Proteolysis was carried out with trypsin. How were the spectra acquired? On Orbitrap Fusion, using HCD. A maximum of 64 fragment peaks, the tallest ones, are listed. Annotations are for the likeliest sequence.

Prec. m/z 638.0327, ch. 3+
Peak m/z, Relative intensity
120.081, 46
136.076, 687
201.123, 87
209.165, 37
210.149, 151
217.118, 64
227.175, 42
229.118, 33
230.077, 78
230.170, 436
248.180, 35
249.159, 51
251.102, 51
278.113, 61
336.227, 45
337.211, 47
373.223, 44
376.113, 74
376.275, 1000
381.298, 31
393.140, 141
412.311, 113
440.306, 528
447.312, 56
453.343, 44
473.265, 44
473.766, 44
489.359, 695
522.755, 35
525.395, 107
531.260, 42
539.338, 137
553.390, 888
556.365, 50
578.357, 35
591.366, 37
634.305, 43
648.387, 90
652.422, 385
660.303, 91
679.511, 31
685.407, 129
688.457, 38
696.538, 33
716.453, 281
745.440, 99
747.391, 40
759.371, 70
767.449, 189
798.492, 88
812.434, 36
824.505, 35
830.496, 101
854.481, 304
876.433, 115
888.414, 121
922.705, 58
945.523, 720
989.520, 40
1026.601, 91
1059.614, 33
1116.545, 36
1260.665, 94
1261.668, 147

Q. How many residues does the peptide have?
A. Its length is 12 residues.

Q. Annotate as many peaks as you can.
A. 376.275 y(1) | 553.390 b(3) | 945.523 b(6) | 489.359 y(2) | 136.076 Imm-Y | 440.306 b(2) | 230.170 whole tag | 652.422 y(3) | 854.481 y(5) | 716.453 b(4) | 767.449 y(4) | 393.140 int(YND) | 412.311 a(2) | 525.395 a(3) | 830.496 b(5) | 1260.665 b(9) | 201.123 int(LS) | 230.077 int(ND) | 278.113 int(YN) | 227.175 int(LI) | 688.457 a(4) | 229.118 int(DL)

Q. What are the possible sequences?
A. [TMT6plex]-PLIYNDLSDYLK[TMT6plex], 90%
Probable second peptide in the scan: [TMT6plex]-QEM[Oxidation]LEIVTAIYK[TMT6plex], charge 3, m/z 638.03; its peaks: 539.338 y(2) | 634.305 b(3) | 747.391 b(4) | 824.505 y(5) | 876.433 b(5) | 989.520 b(6)